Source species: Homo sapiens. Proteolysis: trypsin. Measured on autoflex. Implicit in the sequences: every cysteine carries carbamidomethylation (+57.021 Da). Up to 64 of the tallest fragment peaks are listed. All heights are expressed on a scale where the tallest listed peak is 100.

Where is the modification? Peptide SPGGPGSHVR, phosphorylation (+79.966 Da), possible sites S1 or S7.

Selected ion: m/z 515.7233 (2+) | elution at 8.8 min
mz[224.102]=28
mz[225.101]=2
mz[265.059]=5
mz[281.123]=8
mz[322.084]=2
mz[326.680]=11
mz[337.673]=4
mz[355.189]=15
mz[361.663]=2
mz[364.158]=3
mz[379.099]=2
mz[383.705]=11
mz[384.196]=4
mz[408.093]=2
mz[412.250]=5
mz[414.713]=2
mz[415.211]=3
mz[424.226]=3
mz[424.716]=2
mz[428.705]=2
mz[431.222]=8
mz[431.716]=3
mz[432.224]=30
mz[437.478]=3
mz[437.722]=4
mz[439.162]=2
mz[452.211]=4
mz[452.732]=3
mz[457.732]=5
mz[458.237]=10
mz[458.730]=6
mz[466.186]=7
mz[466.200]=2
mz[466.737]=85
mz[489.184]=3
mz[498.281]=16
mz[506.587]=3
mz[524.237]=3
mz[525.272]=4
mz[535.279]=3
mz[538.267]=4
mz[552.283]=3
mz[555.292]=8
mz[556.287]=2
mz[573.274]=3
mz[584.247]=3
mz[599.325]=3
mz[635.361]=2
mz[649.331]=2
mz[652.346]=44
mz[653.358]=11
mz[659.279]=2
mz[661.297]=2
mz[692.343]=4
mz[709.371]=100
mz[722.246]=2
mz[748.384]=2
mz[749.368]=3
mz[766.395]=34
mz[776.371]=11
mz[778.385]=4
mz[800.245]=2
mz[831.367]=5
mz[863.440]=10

Evidence: y(6) at 652.346, y(7) at 709.371 and y(8) at 766.395. Fits S1. Does not fit S7. The site is S1, and the peptide is written S[Phospho]PGGPGSHVR.

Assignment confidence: 99%
Marked peaks: b(3)-H3PO4 (224.102), b(2) (265.059), b(4)-H3PO4 (281.123), b(3) (322.084), y(6)^2 (326.680), y(7)^2 (355.189), b(4) (379.099), y(8)^2 (383.705), y(9)^2 (432.224), precursor-H3PO4^2 (466.737), y(4) (498.281), y(5)-NH3 (538.267), y(5) (555.292), y(6) (652.346), b(8)-H3PO4 (659.279), y(7)-NH3 (692.343), y(7) (709.371), y(8)-H2O (748.384), y(8)-NH3 (749.368), y(8) (766.395), y(9) (863.440)